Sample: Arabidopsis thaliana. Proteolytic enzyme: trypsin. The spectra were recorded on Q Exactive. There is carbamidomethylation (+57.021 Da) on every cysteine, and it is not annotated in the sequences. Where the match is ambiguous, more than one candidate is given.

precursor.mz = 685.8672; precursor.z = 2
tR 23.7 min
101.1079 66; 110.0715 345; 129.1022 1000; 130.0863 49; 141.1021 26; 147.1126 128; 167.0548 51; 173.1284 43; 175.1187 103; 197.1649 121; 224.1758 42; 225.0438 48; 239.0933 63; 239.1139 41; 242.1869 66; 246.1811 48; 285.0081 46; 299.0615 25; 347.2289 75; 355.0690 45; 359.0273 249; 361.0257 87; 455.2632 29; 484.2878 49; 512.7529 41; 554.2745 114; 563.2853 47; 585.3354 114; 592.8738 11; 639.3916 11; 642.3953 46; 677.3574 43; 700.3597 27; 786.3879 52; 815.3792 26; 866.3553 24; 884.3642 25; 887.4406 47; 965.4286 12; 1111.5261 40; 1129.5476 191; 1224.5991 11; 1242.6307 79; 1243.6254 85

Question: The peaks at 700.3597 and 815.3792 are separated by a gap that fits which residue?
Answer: The observed gap, 115.0195, agrees with the residue mass of aspartate (D), 115.0269.

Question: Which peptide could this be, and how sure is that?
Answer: {"KLGGTVDDTHTVK": "secure"}

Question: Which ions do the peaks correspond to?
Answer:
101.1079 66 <a1>; 110.0715 345 <Imm-H>; 129.1022 1000 <y1-H2O>; 130.0863 49 <y1-NH3>; 141.1021 26 <none>; 147.1126 128 <y1>; 167.0548 51 <none>; 173.1284 43 <none>; 175.1187 103 <none>; 197.1649 121 <none>; 224.1758 42 <b2-H2O>; 225.0438 48 <none>; 239.0933 63 <none>; 239.1139 41 <TH internal>; 242.1869 66 <b2>; 246.1811 48 <y2>; 285.0081 46 <none>; 299.0615 25 <none>; 347.2289 75 <y3>; 355.0690 45 <none>; 359.0273 249 <none>; 361.0257 87 <none>; 455.2632 29 <none>; 484.2878 49 <y4>; 512.7529 41 <b10++>; 554.2745 114 <b11-H2O++>; 563.2853 47 <b11++>; 585.3354 114 <y5>; 592.8738 11 <none>; 639.3916 11 <none>; 642.3953 46 <none>; 677.3574 43 <precursor-NH3++>; 700.3597 27 <y6>; 786.3879 52 <b8>; 815.3792 26 <y7>; 866.3553 24 <none>; 884.3642 25 <none>; 887.4406 47 <b9>; 965.4286 12 <none>; 1111.5261 40 <y11-H2O>; 1129.5476 191 <y11>; 1224.5991 11 <none>; 1242.6307 79 <y12>; 1243.6254 85 <y12 iso1>

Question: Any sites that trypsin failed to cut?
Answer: After K1; 1 in total.

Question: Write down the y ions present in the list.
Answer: y1, y2, y3, y4, y5, y6, y7, y11 and y12.

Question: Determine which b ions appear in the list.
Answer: b2, b8, b9, b10 and b11.

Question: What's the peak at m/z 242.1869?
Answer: That's b2 at m/z 242.1869, in other words the first 2 residues (KL), charge 1+.